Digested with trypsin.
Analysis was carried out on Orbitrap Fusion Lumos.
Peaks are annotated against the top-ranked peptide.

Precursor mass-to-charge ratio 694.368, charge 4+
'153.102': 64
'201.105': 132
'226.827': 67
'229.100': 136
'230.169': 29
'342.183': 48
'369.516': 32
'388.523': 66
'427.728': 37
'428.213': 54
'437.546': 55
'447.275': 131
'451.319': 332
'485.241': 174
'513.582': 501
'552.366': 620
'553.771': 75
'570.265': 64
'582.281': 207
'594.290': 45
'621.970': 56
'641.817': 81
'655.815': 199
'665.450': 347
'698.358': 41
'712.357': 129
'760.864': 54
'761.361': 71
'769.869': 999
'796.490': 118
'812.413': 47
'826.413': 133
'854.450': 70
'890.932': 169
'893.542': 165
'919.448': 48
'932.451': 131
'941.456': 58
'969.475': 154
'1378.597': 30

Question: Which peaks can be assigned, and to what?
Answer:
- 451.319: y1
- 552.366: y2
- 665.450: y3
- 796.490: y4
- 893.542: y5
- 447.275: y5++
- 854.450: b4
- 427.728: b4++
- 969.475: b5
- 485.241: b5++
- 553.771: b6++
- 369.516: b6+++
- 582.281: b7++
- 388.523: b7+++
- 655.815: b8++
- 437.546: b8+++
- 712.357: b9++
- 769.869: b10++
- 513.582: b10+++
- 826.413: b11++
- 890.932: b12++
- 594.290: b12+++
- 941.456: b13++
- 760.864: b10-H2O++
- 761.361: b10-NH3++
- 932.451: b13-H2O++
- 201.105: internal-PM-CO
- 229.100: internal-PM
- 342.183: internal-PML

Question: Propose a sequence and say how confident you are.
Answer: {"(tmtpro)-RFMDDHGFLDIETPMLTK(tmtpro)": "near certain"}

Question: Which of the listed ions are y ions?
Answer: y1, y2, y3, y4 and y5.

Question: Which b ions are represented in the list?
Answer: b4, b5, b6, b7, b8, b9, b10, b11, b12 and b13.